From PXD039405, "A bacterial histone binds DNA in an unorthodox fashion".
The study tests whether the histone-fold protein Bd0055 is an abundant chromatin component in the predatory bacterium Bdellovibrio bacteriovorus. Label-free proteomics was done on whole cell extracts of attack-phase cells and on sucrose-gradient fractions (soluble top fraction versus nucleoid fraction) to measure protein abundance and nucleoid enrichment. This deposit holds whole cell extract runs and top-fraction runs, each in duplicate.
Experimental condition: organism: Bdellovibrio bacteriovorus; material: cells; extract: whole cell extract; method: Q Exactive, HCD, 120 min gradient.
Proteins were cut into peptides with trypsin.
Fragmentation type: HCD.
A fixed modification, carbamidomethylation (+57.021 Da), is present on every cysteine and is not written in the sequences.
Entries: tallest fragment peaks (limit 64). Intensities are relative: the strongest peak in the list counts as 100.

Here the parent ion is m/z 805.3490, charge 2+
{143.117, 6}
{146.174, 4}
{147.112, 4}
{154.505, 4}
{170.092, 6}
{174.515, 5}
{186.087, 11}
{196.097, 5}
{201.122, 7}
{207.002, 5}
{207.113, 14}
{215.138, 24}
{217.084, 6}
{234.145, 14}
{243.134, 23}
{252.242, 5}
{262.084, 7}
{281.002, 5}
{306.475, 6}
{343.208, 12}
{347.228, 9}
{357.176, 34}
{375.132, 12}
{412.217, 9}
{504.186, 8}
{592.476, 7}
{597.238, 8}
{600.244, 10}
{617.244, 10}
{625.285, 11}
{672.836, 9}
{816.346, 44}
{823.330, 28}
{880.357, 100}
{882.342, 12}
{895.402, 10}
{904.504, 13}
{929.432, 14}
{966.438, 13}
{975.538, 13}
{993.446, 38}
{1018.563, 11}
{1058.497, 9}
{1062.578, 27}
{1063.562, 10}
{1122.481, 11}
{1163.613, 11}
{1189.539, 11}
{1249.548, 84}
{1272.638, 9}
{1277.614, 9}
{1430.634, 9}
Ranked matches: {"LENMEIGPEGDM[Oxidation]MK": "50%", "LENMEIGPEGDMM[Oxidation]K": "45%"}
Positional isomers that this scan does not fully resolve.
From protein: Valine--tRNA ligase (valS, Q6MQK8); Residues: 792-805; Taxon: Bdellovibrio bacteriovorus
Assignments, assuming the first: 147.11 is y1 | 215.14 is a2 | 243.13 is b2 | 357.18 is b3 | 375.13 is internal ENM | 597.24 is y5 | 823.33 is y7 | 880.36 is y8 | 993.45 is y9 | 1122.48 is y10
Likely interfering peptide: GQM[Oxidation]NTSAETIDVLSK (2+, m/z 805.39): 186.09 is b2 | 234.15 is y2 | 347.23 is y3 | 904.50 is y8 | 975.54 is y9 | 1163.61 is y11